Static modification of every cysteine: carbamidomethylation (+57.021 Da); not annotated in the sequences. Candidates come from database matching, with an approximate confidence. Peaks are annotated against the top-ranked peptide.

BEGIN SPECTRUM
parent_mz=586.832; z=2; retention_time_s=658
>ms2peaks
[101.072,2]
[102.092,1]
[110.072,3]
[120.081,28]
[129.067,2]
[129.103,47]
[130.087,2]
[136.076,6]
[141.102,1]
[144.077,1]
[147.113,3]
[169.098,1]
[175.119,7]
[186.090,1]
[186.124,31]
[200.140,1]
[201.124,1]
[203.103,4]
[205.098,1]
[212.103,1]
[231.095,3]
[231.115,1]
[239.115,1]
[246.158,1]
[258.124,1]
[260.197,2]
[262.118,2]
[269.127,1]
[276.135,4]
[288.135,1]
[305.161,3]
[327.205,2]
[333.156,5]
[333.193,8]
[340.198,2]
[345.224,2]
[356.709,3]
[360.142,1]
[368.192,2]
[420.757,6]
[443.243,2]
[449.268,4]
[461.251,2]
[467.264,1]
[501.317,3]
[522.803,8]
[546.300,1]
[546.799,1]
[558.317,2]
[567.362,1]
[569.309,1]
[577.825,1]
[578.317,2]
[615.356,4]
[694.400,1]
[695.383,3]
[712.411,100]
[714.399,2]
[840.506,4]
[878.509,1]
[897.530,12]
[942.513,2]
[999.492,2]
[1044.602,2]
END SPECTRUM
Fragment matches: a2 at 101.072, immonium F at 120.081, b2 at 129.067, y1 at 175.119, int GK at 186.124, int FG at 205.098, int PN at 212.103, y2 at 246.158, b3-H2O at 258.124, int PNG at 269.127, b3 at 276.135, a4 at 305.161, int GVVA at 327.205, b4 at 333.156, int FGK at 333.193, int KPN at 340.198, y3 at 345.224, y7^2+ at 356.709, int PNGV at 368.192, y8^2+ at 420.757, b5-H2O at 443.243, y9^2+ at 449.268, b5 at 461.251, int PNGVV at 467.264, y5 at 501.317, y10^2+ at 522.803, y11^2+ at 558.317, prec-H2O^2+ at 577.825, prec-NH3^2+ at 578.317, y6 at 615.356, y7-NH3 at 695.383, y7 at 712.411, y8 at 840.506, y9 at 897.530, y10 at 1044.602
Plausible peptides:
- GAFGKPNGVVAR | 99%
Chemical formula: C52H85N17O14
Calculated mass: 1171.6462 Da
Intensity explained: 73%
Bond coverage: 10 of 11
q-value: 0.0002
From protein: 60S ribosomal protein L10, putative (PF3D7_1414300, Q8ILV2)
Position in protein: 117-128
Protein's organism: Plasmodium falciparum
Neutral mass: 1171.649 Da

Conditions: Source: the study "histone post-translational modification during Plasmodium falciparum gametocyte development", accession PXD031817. The sample originates from Plasmodium falciparum 3D7. Recorded for this sample: strain: 3D7; material: gametocytes; extract: acid-extracted histones, in-gel digest. Digested with trypsin. Tandem mass spectra were obtained on Q Exactive Plus.